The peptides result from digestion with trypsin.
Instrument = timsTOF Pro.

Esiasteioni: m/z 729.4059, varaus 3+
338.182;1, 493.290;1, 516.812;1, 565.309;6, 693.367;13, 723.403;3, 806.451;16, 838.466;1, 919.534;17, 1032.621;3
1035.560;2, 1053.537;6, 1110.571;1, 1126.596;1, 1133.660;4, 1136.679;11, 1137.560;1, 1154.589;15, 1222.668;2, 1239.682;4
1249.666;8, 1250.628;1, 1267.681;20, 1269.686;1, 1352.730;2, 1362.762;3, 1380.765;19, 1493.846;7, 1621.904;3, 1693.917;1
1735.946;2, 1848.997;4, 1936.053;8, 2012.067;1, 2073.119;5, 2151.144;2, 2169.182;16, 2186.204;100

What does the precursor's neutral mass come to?
Evaluating 3 × (m/z − 1.00728) gives 2185.196 Da.

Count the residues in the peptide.
Number of residues: 18.

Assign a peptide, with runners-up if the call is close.
1. LHNKPTFSQTILIQNIYR, probability 0.99

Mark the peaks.
338.18	y2
565.31	y4
693.37	y5
806.45	y6
919.53	y7
1032.62	y8
516.81	y8++
1133.66	y9
1693.92	y14
1936.05	y16
2073.12	y17
493.29	b4
838.47	b7
1053.54	b9
1154.59	b10
1267.68	b11
1380.77	b12
1493.85	b13
1621.90	b14
1735.95	b15
2012.07	b17
1137.56	b10-NH3
1249.67	b11-H2O
1362.76	b12-H2O
1126.60	a10
1239.68	a11
723.40	p-H2O+++
2186.20	p

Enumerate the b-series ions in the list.
b4, b7, b9, b10, b11, b12, b13, b14, b15 and b17.

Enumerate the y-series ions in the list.
y2, y4, y5, y6, y7, y8, y9, y14, y16 and y17.

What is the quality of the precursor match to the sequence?
m/z (calc) = 729.4075; error = -2.2 ppm.